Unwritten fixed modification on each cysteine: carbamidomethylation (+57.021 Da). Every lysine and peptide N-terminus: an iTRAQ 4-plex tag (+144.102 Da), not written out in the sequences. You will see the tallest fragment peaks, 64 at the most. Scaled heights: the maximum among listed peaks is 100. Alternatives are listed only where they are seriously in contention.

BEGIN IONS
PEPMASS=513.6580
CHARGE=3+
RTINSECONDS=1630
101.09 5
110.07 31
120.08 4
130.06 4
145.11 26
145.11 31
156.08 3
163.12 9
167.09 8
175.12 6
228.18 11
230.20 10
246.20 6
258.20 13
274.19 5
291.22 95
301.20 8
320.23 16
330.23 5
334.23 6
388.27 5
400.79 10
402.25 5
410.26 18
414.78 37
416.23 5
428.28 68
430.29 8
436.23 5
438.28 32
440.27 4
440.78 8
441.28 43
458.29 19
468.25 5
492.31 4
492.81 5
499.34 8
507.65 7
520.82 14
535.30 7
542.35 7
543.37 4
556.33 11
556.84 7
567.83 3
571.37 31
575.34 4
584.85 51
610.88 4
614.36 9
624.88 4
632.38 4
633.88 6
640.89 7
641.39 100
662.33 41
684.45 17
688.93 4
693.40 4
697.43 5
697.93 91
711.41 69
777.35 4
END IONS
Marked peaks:
y1 +K 291.22
y2 +H 428.28
y3 +W 614.36
y4 +P 711.41
y5²⁺ +K 492.31
y6²⁺ +G 520.82
y7²⁺ +A 556.33
y8²⁺ +G 584.85
y9²⁺ +I 641.39
b1 +I 258.20
b4 +IGA 499.34
b6²⁺ +GK 414.78
b9²⁺ +PWH 624.88
y1-NH3 274.19
y2-H2O 410.26
y4-H2O 693.40
a1 230.20
precursor-H2O³⁺ 507.65
internal GK 330.23
internal GAGK 458.29
imm(H) 110.07
ID: IIGAGKPWHK
Match confidence: 99%
PTMs: only the fixed ones | Molecular formula: C65[13C]9H119N18[15N]3O14 | Bonds covered: 9 of 9 | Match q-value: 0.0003 | Taxon: Homo sapiens

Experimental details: The specimen is from Homo sapiens. Sample conditions: material: brain vessel tissue; groups in itraq mix: control and three intracranial aneurysm subgroups (pooled). Protein digestion was performed with trypsin. Spectra were recorded on LTQ Orbitrap using HCD fragmentation.